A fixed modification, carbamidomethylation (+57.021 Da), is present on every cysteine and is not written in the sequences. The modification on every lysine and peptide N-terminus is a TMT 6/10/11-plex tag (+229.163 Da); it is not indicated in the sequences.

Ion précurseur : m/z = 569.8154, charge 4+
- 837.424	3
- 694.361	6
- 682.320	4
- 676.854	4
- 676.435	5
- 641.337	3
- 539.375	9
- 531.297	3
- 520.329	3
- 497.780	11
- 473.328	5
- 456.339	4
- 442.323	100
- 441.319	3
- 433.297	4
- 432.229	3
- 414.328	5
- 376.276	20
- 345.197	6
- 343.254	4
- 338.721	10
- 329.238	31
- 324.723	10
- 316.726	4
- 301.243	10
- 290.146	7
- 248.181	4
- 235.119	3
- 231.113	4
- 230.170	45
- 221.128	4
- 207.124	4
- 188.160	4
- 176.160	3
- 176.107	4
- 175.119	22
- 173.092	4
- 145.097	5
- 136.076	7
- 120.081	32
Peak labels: 442.32 -> b2; 230.17 -> cleaved tag; 120.08 -> imm. F; 329.24 -> b1; 175.12 -> y1; 497.78 -> y6++; 301.24 -> a1; 338.72 -> b4++; 539.38 -> b3; 290.15 -> y2; 414.33 -> a2; 145.10 -> int TA-CO; 676.44 -> b4; 173.09 -> int TA; 207.12 -> int PH-CO; 676.85 -> y10++; 641.34 -> y9++; 235.12 -> int PH
Match: VIPHFTATADAFKEDR, probability 99%
Modifications: only the fixed ones | Elemental formula: C98[13C]8H164N24[15N]2O29 | Error: -1.8 ppm | Protein match: Protein disulfide-isomerase A5 (Pdia5, Q921X9) | Location: 430-445 | Protein's organism: Mus musculus | Order not shown by the fragments: F5-T6, T8-D10, A11-E14

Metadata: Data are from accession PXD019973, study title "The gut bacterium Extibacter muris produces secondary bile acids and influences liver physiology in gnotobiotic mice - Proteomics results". Derived from Mus musculus. Sample details: material: liver. Protein cleavage by trypsin. Mass spectrometer: Q Exactive HF.